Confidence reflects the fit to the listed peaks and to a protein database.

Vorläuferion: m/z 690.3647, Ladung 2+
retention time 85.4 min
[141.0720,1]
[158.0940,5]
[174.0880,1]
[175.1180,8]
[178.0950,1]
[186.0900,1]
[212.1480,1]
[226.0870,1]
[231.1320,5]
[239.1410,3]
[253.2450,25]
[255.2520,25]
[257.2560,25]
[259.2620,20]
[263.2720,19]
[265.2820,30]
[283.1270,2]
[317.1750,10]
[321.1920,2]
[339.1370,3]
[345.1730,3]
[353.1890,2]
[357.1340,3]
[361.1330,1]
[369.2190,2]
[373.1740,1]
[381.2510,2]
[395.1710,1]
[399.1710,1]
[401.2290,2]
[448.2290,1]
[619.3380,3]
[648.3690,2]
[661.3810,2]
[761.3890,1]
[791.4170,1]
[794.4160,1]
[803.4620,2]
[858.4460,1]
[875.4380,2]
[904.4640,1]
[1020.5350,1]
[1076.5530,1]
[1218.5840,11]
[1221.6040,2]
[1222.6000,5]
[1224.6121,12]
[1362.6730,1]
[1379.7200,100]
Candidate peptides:
- [TMTpro]-AENAIESWR	75%
Precursor neutral mass: 1378.715 Da
Ion assignments:
158.0940 → y1-17
175.1180 → y1
448.2290 → y3
619.3380 → b3
761.3890 → y6
803.4620 → b5
875.4380 → y7
1379.7200 → prec

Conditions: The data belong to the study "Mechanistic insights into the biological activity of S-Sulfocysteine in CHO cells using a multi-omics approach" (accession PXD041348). The sample was prepared from Cricetulus griseus. Conditions of this sample: run type: fraction series; strain: CHO-K1 GS; material: cells; extract: tryptic peptides, high pH reversed-phase fraction; fraction: fraction 2. Enzyme: trypsin. The measurements were made on timsTOF Pro.